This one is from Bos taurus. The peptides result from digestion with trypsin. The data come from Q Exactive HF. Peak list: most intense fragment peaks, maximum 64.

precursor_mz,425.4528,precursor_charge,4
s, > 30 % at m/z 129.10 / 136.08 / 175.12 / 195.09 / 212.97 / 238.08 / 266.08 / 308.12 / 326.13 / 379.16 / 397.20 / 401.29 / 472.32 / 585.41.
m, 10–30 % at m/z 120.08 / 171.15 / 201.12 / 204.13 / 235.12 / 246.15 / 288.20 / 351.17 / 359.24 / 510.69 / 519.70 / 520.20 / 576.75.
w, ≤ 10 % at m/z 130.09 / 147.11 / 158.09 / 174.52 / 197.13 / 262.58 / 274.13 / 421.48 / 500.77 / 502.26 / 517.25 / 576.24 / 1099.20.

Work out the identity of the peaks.
136.08: imm. Y, 158.09: y1-NH3, 175.12: y1, 235.12: b2, 274.13: b3-H2O, 288.20: y2, 401.29: y3, 500.77: y8++, 510.69: b9-H2O++, 519.70: b9++, 520.20: b9++ isotope, 576.24: b10++

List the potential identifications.
HPGEDYSHDLM(+15.99)LLR
Estimated confidence: 99%

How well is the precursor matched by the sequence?
Error -0.6 ppm vs. calculated m/z 425.4531.

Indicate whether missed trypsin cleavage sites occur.
No.

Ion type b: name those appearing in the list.
b2, b9 and b10.

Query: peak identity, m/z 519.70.
The ion b9++ accounts for m/z 519.70: the first 9 residues (HPGEDYSHD), charge 2+.